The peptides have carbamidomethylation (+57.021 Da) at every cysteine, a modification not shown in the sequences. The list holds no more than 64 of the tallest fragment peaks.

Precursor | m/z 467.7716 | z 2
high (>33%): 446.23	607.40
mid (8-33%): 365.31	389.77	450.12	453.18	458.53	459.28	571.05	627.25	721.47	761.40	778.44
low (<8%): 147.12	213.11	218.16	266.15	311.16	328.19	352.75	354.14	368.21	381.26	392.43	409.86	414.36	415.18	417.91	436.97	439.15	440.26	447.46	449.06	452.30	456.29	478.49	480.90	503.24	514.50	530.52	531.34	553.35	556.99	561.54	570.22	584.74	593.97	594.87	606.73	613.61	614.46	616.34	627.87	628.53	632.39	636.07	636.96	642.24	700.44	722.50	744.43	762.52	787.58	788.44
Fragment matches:
147.12 → y1 +K
218.16 → y2 +A
365.31 → y3 +F
478.49 → y4 +L
607.40 → y5 +E
778.44 → y6 +K(+43.01)
389.77 → y6^2
328.19 → b3 +GVK(+43.01)
570.22 → b5 +EL
788.44 → b7 +FA
761.40 → y6-NH3
311.16 → b3-NH3
440.26 → b4-NH3
553.35 → b5-NH3
700.44 → b6-NH3
762.52 → y6-NH3 isotope
Plausible peptides:
* GVK(+43.01)ELFAK: 0.85
Chemical formula: C43H71N11O12 | Cleavages seen: 6 of 7 | From protein: 2-oxoglutarate dehydrogenase E1 component (odhA, P23129) | Species: Bacillus subtilis | Measured neutral mass: 933.529 Da

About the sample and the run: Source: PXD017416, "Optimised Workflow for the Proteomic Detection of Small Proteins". Organism of origin: Bacillus subtilis subsp. subtilis str. 168. Sample conditions: strain: 168 trp+; material: cells; extract: Lys-C digest; method: LTQ Orbitrap Elite, CID. Fragmentation mode: CID. The fragment scans are low resolution (about ±0.5 m/z).